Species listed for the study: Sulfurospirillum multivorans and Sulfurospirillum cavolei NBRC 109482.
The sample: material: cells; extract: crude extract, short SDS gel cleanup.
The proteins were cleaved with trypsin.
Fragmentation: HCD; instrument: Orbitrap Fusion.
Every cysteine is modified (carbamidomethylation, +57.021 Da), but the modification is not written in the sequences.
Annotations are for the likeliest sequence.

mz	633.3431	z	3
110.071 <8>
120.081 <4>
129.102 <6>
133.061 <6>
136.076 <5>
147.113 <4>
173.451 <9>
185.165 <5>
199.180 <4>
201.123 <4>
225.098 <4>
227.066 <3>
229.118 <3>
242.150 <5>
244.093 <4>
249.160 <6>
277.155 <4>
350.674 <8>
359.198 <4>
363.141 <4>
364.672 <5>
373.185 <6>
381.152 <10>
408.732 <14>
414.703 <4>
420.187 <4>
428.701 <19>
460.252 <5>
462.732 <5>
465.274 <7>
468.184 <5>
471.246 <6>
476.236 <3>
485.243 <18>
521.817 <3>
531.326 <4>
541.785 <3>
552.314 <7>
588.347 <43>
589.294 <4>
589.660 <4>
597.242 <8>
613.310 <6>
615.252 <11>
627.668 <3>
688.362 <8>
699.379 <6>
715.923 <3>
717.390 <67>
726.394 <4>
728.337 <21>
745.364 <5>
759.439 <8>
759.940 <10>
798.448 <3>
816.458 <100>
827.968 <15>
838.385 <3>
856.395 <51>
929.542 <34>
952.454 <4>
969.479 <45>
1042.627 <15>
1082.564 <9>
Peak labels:
816.46 y7
717.39 y6
856.40 b7
969.48 b8
588.35 y5
929.54 y8
728.34 b6
428.70 b7²⁺
485.24 b8²⁺
827.97 y14²⁺
1042.63 y9
408.73 y7²⁺
615.25 b5
759.94 y13²⁺ isotope
381.15 b3
1082.56 b9
110.07 imm(H)
759.44 y13²⁺
597.24 b5-H2O
552.31 y14³⁺
465.27 y8²⁺
129.10 y1-H2O
699.38 y6-H2O
468.18 b4
364.67 b6²⁺
242.15 int(LQ)
359.20 y6²⁺
952.45 b8-NH3
244.09 b2
531.33 y4
147.11 y1
420.19 b7-NH3²⁺
363.14 b3-H2O
201.12 int(VE-CO)
225.10 int(HS)
120.08 imm(F)
627.67 precursor-NH3³⁺
715.92 y12²⁺
541.79 b9²⁺
521.82 y9²⁺
229.12 int(VE)
476.24 b8-H2O²⁺
798.45 y7-H2O
227.07 b2-NH3
838.39 b7-H2O
Call: DQHSFLQLIVEGLRDK
Estimated probability: 99%
Chemical formula: C84H136N24O26
Precursor mass error: +0.9 ppm
Backbone bonds with an ion: 12 of 15
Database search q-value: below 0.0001
From protein: Glucose-6-phosphate isomerase (pgi, A0AA86ALY4)
Location: 284-299
Protein's organism: Sulfurospirillum multivorans